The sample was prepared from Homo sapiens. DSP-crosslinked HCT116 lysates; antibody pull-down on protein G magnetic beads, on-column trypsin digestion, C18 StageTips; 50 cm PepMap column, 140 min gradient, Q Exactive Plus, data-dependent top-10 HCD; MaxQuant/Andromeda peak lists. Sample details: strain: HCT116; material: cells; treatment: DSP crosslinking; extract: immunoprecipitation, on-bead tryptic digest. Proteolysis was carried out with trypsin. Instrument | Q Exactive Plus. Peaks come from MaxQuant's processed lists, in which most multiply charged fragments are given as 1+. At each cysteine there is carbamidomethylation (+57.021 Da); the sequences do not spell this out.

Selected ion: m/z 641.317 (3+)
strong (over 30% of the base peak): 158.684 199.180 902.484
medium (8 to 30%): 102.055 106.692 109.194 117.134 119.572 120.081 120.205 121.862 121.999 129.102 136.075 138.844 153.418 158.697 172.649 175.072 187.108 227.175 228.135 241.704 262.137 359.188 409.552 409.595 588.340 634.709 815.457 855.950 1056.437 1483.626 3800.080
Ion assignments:
102.06	imm(E)
129.10	y1-H2O
175.07	b2
262.14	y2
588.34	y5
815.46	y7
902.48	y8
Best match: SSESQTDVSVSNLNLVDK (confidence 0.90)
PTMs: none | Chemical formula: C78H132N22O34 | Cleavages seen: 5 of 17 | Source protein: Trafficking kinesin-binding protein 1 (TRAK1, Q9UPV9) | Residues: 829-846 | Organism: Homo sapiens | Precursor neutral mass: 1920.929 Da | Order not fixed by the main ion series: E3-V10, N12-L13, N14-V16, D17-K18